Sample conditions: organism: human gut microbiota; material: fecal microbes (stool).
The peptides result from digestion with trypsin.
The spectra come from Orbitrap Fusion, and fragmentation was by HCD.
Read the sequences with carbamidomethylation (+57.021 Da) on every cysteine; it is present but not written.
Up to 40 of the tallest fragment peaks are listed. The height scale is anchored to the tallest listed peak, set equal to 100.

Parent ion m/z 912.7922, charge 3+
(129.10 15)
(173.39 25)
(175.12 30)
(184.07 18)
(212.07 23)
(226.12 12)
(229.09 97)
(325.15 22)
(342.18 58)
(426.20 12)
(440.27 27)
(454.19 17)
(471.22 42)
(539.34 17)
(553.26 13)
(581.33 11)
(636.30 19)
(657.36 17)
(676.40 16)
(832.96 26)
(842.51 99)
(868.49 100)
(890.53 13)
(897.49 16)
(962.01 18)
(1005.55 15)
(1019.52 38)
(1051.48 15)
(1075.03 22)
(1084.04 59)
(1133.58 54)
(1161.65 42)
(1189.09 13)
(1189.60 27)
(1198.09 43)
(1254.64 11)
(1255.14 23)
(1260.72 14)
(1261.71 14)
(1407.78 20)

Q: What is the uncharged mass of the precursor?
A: The calculation (m/z − 1.00728) × 3 returns 2735.355 Da.

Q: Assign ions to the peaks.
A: y1 175.12, b2-NH3 212.07, b2 229.09, b3-NH3 325.15, b3 342.18, y3 440.27, b4-NH3 454.19, b4 471.22, y4 539.34, b5-NH3 553.26, y10++ 581.33, y5 676.40, y15++ 832.96, y7 890.53, y16++ 897.49, y17++ 962.01, y8 1005.55, y18++ 1019.52, y19-H2O++ 1075.03, y19++ 1084.04, y20++ 1133.58, y10 1161.65, y21-H2O++ 1189.09, y21-H2O++ iso1 1189.60, y21++ 1198.09, y22++ 1254.64, y22++ iso1 1255.14, y11 1260.72, y12 1407.78

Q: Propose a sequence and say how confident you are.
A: NNLEVEDEEGSLFVGVDTIHVHKR, 0.99

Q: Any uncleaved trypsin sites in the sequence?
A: It contains 1, located after K23.

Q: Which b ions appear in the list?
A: b2, b3 and b4.

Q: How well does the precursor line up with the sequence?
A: The deviation from the calculated m/z of 912.7911 is +1.2 ppm.

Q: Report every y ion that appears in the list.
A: y1, y3, y4, y5, y7, y8, y10, y11, y12, y15, y16, y17, y18, y19, y20, y21 and y22.